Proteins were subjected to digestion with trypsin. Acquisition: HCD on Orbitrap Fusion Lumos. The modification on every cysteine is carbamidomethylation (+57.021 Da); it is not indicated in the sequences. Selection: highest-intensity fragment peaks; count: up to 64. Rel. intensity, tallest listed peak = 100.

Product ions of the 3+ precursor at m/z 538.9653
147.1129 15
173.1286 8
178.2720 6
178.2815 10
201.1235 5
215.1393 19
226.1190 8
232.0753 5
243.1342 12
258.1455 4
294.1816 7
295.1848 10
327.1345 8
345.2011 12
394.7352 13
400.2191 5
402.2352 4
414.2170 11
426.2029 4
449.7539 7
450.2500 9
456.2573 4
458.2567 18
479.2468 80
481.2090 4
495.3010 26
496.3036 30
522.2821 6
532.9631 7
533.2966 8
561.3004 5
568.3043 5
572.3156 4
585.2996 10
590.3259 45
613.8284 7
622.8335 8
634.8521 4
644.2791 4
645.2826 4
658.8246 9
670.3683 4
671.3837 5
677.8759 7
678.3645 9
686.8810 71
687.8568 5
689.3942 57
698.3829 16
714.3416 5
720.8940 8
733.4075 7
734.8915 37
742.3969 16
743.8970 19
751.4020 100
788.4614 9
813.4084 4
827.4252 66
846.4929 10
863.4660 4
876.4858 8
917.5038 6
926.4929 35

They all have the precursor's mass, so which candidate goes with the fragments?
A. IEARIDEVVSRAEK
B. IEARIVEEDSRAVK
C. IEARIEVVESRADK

Answer: A, IEARIDEVVSRAEK.

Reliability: 0.99
Peaks accounted for:
ion	m/z
y13^2+	751.4020
y12^2+	686.8810
b7	827.4252
y6	689.3942
y5	590.3259
b13^2+	734.8915
b8	926.4929
a2	215.1393
y12^3+	458.2567
b6	698.3829
y13-H2O^2+	742.3969
y1	147.1129
y7^2+	394.7352
b2	243.1342
y6^2+	345.2011
b7^2+	414.2170
y12-NH3^2+	678.3645
y7	788.4614
y8-H2O^2+	450.2500
p-H2O^3+ iso1	533.2966
y12-H2O^2+	677.8759
p-H2O^3+	532.9631
y8	917.5038
y6-H2O	671.3837
b12^2+	670.3683
y5-H2O	572.3156
y2-H2O	258.1455
internal-ARID	456.2573
b11^2+	634.8521